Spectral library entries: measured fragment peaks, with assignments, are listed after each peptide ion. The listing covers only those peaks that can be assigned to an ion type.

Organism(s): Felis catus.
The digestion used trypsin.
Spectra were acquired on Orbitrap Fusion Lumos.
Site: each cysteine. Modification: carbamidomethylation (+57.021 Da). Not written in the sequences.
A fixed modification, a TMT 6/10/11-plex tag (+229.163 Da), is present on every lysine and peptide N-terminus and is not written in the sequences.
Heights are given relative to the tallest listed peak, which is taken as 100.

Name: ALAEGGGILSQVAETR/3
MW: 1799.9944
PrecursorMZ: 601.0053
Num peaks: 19
101.071 7 immonium Q
158.092 4 y1-17
175.119 16 y1
230.170 27 tag ion
259.141 5 y2-17
276.167 16 y2
301.207 9 b1
405.210 6 y3
476.247 21 y4
575.316 11 y5
614.373 8 b4
703.376 17 y6
728.413 17 b6
757.440 10 a7
785.436 100 b7
790.406 50 y7
870.529 13 a8
898.521 36 b8
903.490 31 y8
ID confidence: high, 99%

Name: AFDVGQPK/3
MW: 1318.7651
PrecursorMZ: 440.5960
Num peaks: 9
120.081 59 immonium F
230.170 100 tag ion
237.168 21 y2^2+
301.207 9 b1
376.276 100 y1
448.277 13 b2
473.329 67 y2
563.303 81 b3
719.389 14 b5
ID confidence: fairly high, 95%

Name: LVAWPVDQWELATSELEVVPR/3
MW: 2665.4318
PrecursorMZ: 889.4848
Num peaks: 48
159.091 36 immonium W
169.133 3 int. PV-28
175.118 11 y1
197.128 7 int. PV
215.138 4 int. EL-28
230.170 6 tag ion
243.134 5 int. EL
244.092 6 int. DQ
255.144 9 y2-17
272.171 35 y2
298.118 4 int. WE-18
312.155 12 int. PVD
315.259 3 a1
316.129 10 int. WE
343.254 11 b1
371.240 16 y3
430.173 3 int. DQW
440.213 14 int. PVDQ
442.322 14 b2
444.188 4 int. QWE
459.208 3 int. SELE
470.308 15 y4
513.359 51 b3
599.350 12 y5
626.292 4 int. PVDQW
671.442 13 a4
699.438 100 b4
712.434 17 y6
755.335 5 int. PVDQWE
796.486 3 b5
841.478 13 y7
867.562 3 a6
895.558 21 b6
910.493 3 y8-18
928.507 21 y8
1010.586 25 b7
1029.555 40 y9
1082.579 7 y10-18
1100.593 35 y10
1110.650 3 a8
1138.643 37 b8
1195.664 5 y11-18
1213.676 19 y11
1324.712 8 b9
1342.718 14 y12
1453.766 3 b10
1454.769 4 b10 isotope
1528.796 3 y13
ID confidence: high, 99%